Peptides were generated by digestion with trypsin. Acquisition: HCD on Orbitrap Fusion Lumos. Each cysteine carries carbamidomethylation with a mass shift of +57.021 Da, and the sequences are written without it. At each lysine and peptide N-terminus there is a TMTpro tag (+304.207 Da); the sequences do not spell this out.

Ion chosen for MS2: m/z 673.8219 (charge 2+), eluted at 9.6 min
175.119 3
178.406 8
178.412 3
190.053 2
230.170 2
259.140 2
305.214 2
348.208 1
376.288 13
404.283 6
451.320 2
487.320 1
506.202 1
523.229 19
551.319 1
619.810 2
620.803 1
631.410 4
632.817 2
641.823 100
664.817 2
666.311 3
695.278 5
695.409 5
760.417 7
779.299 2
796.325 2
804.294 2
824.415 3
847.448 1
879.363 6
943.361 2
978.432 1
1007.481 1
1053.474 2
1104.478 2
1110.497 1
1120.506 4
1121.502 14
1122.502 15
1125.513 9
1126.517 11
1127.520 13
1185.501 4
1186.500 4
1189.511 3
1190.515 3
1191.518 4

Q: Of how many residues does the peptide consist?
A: The peptide is 9 residues long.

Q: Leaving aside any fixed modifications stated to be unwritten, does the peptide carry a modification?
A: Yes: oxidation on M2.

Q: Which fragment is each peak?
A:
y1: 175.119
y2-NH3: 259.140
cleaved tag: 305.214
a1: 376.288
b1: 404.283
b2-CH4SO: 487.320
y4-NH3: 506.202
y4: 523.229
b2: 551.319
precursor-CH4SO(2+): 641.823
precursor-H2O(2+): 664.817
y6: 695.278
b5-CH4SO: 760.417
y7-NH3: 779.299
y7: 796.325
b5: 824.415
b6-CH4SO: 847.448
y8-CH4SO: 879.363
y8: 943.361
b7-CH4SO: 1007.481
b7-H2O: 1053.474

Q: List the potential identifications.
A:
* VM(+15.99)TGDSCTR: 0.99

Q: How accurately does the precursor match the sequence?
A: Expected m/z 673.8218; deviation +0.1 ppm.

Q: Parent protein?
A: Cytoplasmic tRNA 2-thiolation protein 2 (CTU2, Q2VPK5), residues 262 to 270.

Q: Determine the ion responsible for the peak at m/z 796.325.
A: At m/z 796.325: y7, corresponding to the last 7 residues (TGDSCTR), charge 1+.

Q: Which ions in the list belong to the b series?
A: b1, b2 and b5.